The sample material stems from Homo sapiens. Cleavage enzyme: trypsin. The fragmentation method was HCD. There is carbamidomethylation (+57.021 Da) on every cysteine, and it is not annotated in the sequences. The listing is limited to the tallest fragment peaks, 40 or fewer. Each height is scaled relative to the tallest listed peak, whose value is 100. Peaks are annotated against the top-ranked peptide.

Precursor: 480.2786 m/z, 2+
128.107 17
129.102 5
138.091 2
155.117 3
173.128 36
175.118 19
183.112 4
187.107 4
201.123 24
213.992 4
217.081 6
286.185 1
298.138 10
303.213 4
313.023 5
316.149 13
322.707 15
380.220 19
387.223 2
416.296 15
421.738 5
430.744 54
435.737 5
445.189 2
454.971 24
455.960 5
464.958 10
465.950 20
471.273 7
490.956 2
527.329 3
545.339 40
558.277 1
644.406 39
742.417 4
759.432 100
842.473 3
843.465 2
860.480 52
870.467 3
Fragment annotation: 175.118 is y1 | 303.213 is y2 | 416.296 is y3 | 545.339 is y4 | 644.406 is y5 | 322.707 is y5++ | 759.432 is y6 | 380.220 is y6++ | 860.480 is y7 | 430.744 is y7++ | 201.123 is b2 | 316.149 is b3 | 286.185 is y2-NH3 | 527.329 is y4-H2O | 842.473 is y7-H2O | 421.738 is y7-H2O++ | 183.112 is b2-H2O | 298.138 is b3-H2O | 173.128 is a2 | 471.273 is prec-H2O++ | 217.081 is internal TD | 445.189 is internal TDVE
Proposed peptide: VTDVELKR
Certainty: firm, 99%
Mods: none | Formula: C41H74N12O14 | Matched intensity: 80% | Precursor neutral mass: 958.543 Da